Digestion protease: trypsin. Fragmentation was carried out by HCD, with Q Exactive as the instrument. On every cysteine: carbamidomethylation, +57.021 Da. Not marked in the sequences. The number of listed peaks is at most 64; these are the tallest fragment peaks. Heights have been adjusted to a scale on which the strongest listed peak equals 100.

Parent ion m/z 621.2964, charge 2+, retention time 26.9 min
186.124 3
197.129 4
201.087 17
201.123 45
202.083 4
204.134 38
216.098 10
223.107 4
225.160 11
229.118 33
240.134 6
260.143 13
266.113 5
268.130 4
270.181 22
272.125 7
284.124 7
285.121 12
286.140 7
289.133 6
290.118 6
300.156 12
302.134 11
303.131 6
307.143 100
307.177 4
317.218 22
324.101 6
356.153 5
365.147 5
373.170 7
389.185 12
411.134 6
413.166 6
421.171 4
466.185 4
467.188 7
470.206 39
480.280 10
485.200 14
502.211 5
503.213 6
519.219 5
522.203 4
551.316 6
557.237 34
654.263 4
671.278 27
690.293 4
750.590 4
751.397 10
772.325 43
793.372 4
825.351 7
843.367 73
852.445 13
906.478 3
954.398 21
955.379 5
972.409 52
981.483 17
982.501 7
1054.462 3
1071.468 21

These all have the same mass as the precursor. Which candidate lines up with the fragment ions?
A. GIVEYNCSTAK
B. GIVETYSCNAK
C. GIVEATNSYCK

GIVEATNSYCK, listed as C.

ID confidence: 99%
Ion assignments: 201.087: internal EA | 201.123: internal VE-28 | 202.083: internal NS | 216.098: internal TN | 229.118: internal VE | 270.181: b(3) | 284.124: internal EAT-18 | 285.121: internal TNS-18 | 289.133: y(2)-18 | 290.118: y(2)-17 | 300.156: internal VEA | 302.134: internal EAT | 303.131: internal TNS | 307.143: y(2) | 324.101: internal YC | 365.147: internal NSY | 411.134: internal SYC | 470.206: y(3) | 557.237: y(4) | 671.278: y(5) | 772.325: y(6) | 825.351: y(7)-18 | 843.367: y(7) | 954.398: y(8)-18 | 955.379: y(8)-17 | 972.409: y(8) | 1054.462: y(9)-17 | 1071.468: y(9)
Looks chimeric with: MKETAEAYLGK (2+), giving 204.134: y(2) | 260.143: b(2) | 317.218: y(3) | 389.185: b(3) | 480.280: y(4) | 551.316: y(5) | 751.397: y(7) | 852.445: y(8) | 981.483: y(9)